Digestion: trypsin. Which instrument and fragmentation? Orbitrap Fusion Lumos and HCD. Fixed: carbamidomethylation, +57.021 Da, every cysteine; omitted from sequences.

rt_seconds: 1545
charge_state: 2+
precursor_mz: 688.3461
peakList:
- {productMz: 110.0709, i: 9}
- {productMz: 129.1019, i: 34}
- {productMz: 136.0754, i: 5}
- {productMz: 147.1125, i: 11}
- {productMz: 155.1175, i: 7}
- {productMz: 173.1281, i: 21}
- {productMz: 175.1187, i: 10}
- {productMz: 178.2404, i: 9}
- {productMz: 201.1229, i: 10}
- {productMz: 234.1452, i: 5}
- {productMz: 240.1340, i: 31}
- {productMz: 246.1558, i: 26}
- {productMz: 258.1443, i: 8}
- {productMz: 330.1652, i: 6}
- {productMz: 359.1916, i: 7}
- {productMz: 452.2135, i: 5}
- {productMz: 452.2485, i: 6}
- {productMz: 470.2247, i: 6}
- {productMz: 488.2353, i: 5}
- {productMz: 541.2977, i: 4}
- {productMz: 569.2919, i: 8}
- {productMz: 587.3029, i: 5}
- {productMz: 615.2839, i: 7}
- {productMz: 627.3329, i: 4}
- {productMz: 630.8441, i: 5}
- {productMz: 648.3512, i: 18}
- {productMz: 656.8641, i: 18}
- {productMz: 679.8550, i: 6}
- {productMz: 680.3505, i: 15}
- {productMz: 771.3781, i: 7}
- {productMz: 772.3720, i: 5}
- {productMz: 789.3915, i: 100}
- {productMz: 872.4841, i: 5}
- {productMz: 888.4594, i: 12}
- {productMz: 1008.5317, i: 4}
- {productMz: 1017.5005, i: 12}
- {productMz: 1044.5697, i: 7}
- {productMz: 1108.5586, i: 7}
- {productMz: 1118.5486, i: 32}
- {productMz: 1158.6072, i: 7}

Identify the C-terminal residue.
It is arginine (R).

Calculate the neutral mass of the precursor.
Using (m/z − 1.00728) × 2, the mass is 1374.678 Da.

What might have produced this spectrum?
EKTEVPTMVDAR - secure

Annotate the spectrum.
175.1187 is y1; 240.1340 is b2-H2O; 246.1558 is y2; 258.1443 is b2; 330.1652 is internal TEV; 359.1916 is b3; 470.2247 is b4-H2O; 488.2353 is b4; 569.2919 is b5-H2O; 587.3029 is b5; 615.2839 is internal PTMVDA; 771.3781 is y7-H2O; 772.3720 is y7-NH3; 789.3915 is y7; 888.4594 is y8; 1017.5005 is y9; 1118.5486 is y10

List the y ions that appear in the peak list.
y1, y2, y7, y8, y9 and y10.

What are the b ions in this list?
b2, b3, b4 and b5.